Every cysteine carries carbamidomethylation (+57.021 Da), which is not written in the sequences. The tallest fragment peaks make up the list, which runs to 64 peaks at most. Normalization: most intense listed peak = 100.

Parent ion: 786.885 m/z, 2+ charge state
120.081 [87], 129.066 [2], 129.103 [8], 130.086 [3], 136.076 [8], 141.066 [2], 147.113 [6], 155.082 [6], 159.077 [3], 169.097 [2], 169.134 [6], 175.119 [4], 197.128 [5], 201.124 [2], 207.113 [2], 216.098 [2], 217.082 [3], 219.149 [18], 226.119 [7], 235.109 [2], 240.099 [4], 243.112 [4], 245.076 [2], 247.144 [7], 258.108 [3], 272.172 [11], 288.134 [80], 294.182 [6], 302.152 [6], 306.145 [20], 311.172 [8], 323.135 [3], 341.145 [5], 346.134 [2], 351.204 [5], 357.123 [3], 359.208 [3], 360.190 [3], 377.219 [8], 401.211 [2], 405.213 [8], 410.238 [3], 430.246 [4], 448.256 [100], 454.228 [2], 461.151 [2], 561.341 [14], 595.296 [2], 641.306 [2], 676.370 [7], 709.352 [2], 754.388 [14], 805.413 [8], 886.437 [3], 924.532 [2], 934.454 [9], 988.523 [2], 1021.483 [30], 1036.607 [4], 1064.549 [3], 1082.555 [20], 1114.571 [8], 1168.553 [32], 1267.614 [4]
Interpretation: GTFVFSEEDLPGFK, almost certain
Mods: none
Calculated mass: 1571.7508 Da
Bonds covered: 12 of 13
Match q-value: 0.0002
Neutral mass: 1571.755 Da
Order not fixed by the main ion series: G1-T2
Fragment ions: 120.081 imm(F) | 129.103 y1-H2O | 130.086 y1-NH3 | 141.066 b2-H2O | 147.113 y1 | 155.082 internal PG | 159.077 b2 | 207.113 internal FS-CO | 217.082 internal SE | 219.149 internal FV-CO | 235.109 internal FS | 245.076 internal ED | 247.144 internal FV | 288.134 b3-H2O | 294.182 y2 | 302.152 internal PGF | 306.145 b3 | 351.204 y3 | 377.219 a4 | 405.213 b4 | 430.246 y4-H2O | 448.256 y4 | 461.151 internal SEED | 561.341 y5 | 676.370 y6 | 805.413 y7 | 934.454 y8 | 1021.483 y9 | 1168.553 y10 | 1267.614 y11

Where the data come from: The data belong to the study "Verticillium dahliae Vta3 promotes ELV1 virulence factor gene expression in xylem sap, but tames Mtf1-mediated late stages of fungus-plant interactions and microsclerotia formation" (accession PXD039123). The sample comes from Verticillium dahliae JR2. Sample conditions: strain: JR2; material: mycelium; medium: potato dextrose medium; time: 5 days growth; extract: GFP-Trap pull-down eluate. Proteolysis was carried out with trypsin. The instrument in this experiment was Q Exactive HF. These are deconvoluted peaks, so an ion of higher charge, the precursor included, can appear at its 1+ m/z.